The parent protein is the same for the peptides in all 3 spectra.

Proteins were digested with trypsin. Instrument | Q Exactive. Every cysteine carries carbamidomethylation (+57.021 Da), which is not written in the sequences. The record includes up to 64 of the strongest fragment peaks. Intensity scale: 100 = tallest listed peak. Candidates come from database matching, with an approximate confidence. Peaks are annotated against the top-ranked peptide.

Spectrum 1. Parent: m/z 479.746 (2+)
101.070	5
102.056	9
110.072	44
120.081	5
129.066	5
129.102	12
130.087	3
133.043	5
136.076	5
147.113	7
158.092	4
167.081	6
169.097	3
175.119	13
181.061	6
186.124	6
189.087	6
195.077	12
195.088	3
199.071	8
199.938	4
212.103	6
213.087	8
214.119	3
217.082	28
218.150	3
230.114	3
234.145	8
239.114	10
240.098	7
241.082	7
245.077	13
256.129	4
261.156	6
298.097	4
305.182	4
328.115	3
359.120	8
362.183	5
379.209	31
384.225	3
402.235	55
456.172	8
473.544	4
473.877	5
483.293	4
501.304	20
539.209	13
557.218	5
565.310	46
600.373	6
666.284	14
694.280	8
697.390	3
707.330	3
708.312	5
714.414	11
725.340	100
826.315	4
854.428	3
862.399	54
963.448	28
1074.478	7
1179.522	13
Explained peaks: 147.113 is y(1) +K | 234.145 is y(2) +S | 305.182 is y(3) +A | 402.235 is y(4) +P | 501.304 is y(5) +V | 600.373 is y(6) +V | 714.414 is y(7) +N | 245.077 is b(2) +DE | 359.120 is b(3) +N | 725.340 is b(7) | 129.102 is y(1)-H2O | 130.087 is y(1)-NH3 | 384.225 is y(4)-H2O | 483.293 is y(5)-H2O | 697.390 is y(7)-NH3 | 707.330 is b(7)-H2O | 217.082 is a(2) | 256.129 is int(PAS) | 102.056 is imm. E
Suggested sequence: DENVVPASK
Assignment confidence: 99%

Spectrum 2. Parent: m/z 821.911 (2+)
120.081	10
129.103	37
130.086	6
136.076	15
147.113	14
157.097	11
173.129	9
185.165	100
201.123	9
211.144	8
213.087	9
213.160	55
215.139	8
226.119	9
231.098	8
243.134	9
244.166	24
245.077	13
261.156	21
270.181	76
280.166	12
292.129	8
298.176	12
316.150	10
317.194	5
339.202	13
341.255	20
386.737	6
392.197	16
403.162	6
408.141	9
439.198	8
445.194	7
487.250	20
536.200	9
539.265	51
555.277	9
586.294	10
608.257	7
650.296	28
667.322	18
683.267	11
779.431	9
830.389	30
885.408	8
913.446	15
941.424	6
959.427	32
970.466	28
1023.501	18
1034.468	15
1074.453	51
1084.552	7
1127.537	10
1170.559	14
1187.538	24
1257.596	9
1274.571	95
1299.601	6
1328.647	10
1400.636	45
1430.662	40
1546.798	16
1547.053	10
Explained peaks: 147.113 is y(1) +K | 261.156 is y(2) +N | 392.197 is y(3) +M | 539.265 is y(4) +F | 667.322 is y(5) +Q | 830.389 is y(6) +Y | 959.427 is y(7) +E | 1074.453 is y(8) +D | 1187.538 is y(9) +L | 1274.571 is y(10) +S | 1430.662 is y(12) +GV | 213.160 is b(2) +IV | 270.181 is b(3) +G | 129.103 is y(1)-H2O | 130.086 is y(1)-NH3 | 650.296 is y(5)-NH3 | 941.424 is y(7)-H2O | 185.165 is a(2) | 157.097 is int(VG) | 173.129 is int(SL-CO) | 201.123 is int(SL) | 245.077 is int(DE) | 292.129 is int(YQ) | 316.150 is int(SLD) | 408.141 is int(DEY) | 439.198 is int(YQF) | 445.194 is int(SLDE) | 536.200 is int(DEYQ) | 120.081 is imm. F | 136.076 is imm. Y
Suggested sequence: IVGVSLDEYQFMNK
Assignment confidence: 99%

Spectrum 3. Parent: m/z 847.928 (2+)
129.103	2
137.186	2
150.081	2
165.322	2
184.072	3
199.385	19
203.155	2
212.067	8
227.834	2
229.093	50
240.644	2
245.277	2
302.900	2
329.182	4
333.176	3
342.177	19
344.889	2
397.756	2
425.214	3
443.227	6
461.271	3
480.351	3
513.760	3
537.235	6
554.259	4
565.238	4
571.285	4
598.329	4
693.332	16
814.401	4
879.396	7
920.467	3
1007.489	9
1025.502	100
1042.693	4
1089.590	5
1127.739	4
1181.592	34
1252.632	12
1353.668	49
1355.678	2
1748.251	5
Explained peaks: 333.176 is y(3) +GEK | 461.271 is y(4) +K | 598.329 is y(5) +H | 814.401 is y(7) +SE | 1025.502 is y(9) +PN | 1181.592 is y(11) +GV | 1252.632 is y(12) +A | 1353.668 is y(13) +T | 229.093 is b(2) +NN | 342.177 is b(3) +I | 443.227 is b(4) +T | 571.285 is b(6) +AG | 129.103 is y(1)-H2O | 1007.489 is y(9)-H2O | 212.067 is b(2)-NH3 | 425.214 is b(4)-H2O | 554.259 is b(6)-NH3 | 329.182 is int(NIT) | 565.238 is int(PNSEH) | 693.332 is int(PNSEHK)
Suggested sequence: NNITAGVPNSEHKGEK
Assignment confidence: 99%

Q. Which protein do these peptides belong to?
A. FMN-binding protein (FUT82_10680, A0A0B7GSV5, Treponema phagedenis).

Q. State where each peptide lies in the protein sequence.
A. IVGVSLDEYQFMNK (57-70), NNITAGVPNSEHKGEK (71-86), DENVVPASK (94-102).

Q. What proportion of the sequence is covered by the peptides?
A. 22% of the sequence (39 out of 180 residues).